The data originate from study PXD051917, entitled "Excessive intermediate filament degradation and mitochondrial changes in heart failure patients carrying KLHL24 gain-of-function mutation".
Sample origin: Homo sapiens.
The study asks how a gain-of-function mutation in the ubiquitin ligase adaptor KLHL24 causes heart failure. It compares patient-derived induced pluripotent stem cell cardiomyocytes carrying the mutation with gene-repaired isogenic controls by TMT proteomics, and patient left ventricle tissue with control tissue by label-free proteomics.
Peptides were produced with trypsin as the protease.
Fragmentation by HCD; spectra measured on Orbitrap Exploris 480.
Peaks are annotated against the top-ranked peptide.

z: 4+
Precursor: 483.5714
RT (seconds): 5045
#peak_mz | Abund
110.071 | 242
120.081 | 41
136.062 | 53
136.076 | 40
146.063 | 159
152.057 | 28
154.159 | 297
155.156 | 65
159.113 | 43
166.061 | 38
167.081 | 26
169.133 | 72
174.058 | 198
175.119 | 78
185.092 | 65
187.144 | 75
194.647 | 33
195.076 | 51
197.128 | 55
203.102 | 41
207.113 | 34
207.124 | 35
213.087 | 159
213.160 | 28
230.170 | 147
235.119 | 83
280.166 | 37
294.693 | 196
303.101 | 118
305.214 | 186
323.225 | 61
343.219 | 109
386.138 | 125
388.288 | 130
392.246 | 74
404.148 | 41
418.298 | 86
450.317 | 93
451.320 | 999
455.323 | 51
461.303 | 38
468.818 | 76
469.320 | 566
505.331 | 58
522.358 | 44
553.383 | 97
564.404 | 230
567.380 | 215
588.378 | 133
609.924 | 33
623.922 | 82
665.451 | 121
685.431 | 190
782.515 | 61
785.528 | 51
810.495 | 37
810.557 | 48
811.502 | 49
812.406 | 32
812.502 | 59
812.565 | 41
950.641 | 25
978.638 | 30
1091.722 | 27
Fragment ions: y1 +K(tmtpro) = 451.320; y2 +H = 588.378; y2 2+ = 294.693; y3 +P = 685.431; y3 2+ = 343.219; b1 +(tmtpro)-S = 392.246; b2 +L = 505.331; b3 2+ +K(tmtpro) = 469.320; b5 2+ +PV = 567.380; b6 2+ +L = 623.922; internal-PV-CO = 169.133; internal-PV = 197.128; internal-PH-CO = 207.124; internal-VL = 213.160; internal-PH = 235.119; H immonium = 110.071; tag ion = 305.214
Leading candidate: (tmtpro)-SLK(tmtpro)PVLPHK(tmtpro)
Probability: 0.99
Mods: a TMTpro tag on the N-terminus, a TMTpro tag on K3 and a TMTpro tag on K9 | Elemental formula: C72[13C]21H158N16[15N]6O20 | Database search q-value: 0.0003 | Protein: DNA ligase 3 (LIG3, P49916) | Measured neutral mass: 1930.256 Da | Stretches of unproven order: P4-V5